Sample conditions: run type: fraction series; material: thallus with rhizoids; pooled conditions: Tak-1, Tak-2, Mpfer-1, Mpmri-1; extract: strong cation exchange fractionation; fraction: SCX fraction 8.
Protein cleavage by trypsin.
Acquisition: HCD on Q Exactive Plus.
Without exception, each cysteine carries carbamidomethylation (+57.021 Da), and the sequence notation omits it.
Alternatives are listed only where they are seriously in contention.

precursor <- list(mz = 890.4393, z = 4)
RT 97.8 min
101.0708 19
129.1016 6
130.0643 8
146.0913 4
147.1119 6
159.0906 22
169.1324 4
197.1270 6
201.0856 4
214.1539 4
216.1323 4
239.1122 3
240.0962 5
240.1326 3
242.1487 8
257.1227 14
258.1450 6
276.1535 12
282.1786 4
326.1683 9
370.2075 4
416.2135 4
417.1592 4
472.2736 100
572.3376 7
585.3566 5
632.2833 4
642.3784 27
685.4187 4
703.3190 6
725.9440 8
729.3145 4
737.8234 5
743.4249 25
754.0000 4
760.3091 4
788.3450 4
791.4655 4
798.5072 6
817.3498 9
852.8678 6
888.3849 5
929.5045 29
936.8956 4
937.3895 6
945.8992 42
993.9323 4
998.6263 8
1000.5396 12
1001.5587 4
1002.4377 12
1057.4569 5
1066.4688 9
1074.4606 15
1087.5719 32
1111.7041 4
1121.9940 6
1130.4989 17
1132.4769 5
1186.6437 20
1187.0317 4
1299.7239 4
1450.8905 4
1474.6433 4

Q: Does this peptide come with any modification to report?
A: Yes, this peptide carries oxidation on M13.

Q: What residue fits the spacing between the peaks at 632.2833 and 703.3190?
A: Observed difference: 71.0357. Matching residue: alanine (A). Residue mass: 71.0371.

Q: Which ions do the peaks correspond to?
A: {"Q immonium": 101.0708, "y1-H2O": 129.1016, "y1": 147.1119, "W immonium": 159.0906, "int. PV-CO": 169.1324, "int. PV": 197.1270, "int. AE": 201.0856, "int. IQ-CO": 214.1539, "b2": 216.1323, "int. IQ": 242.1487, "int. QQ": 257.1227, "y2-H2O": 258.1450, "y2": 276.1535, "int. PVE": 326.1683, "int. IQQ": 370.2075, "b4": 416.2135, "int. AESE": 417.1592, "y4": 472.2736, "y5": 585.3566, "b6": 632.2833, "y6": 642.3784, "b7": 703.3190, "b14-NH3++": 729.3145, "b14++": 737.8234, "y7": 743.4249, "b15++": 788.3450, "b16++": 852.8678, "b17++": 888.3849, "y8": 929.5045, "b18-H2O++": 936.8956, "b18-NH3++": 937.3895, "b18++": 945.8992, "b19-NH3++": 993.9323, "y9": 1000.5396, "b19++": 1002.4377, "b20++": 1066.4688, "b10": 1074.4606, "y10": 1087.5719, "b21-NH3++": 1121.9940, "b21++": 1130.4989, "y11": 1186.6437, "b22++": 1187.0317, "y12": 1299.7239, "b14": 1474.6433}

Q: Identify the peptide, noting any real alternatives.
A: SKAESEANEQGPM(ox)VTEADIQQIVSAWTGIPVEK - 99%

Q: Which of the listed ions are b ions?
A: b2, b4, b6, b7, b10, b14, b15, b16, b17, b18, b19, b20, b21 and b22.

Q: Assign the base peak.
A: The peak at m/z 472.2736 is the ion y4, which here means the last 4 residues (PVEK), charge 1+.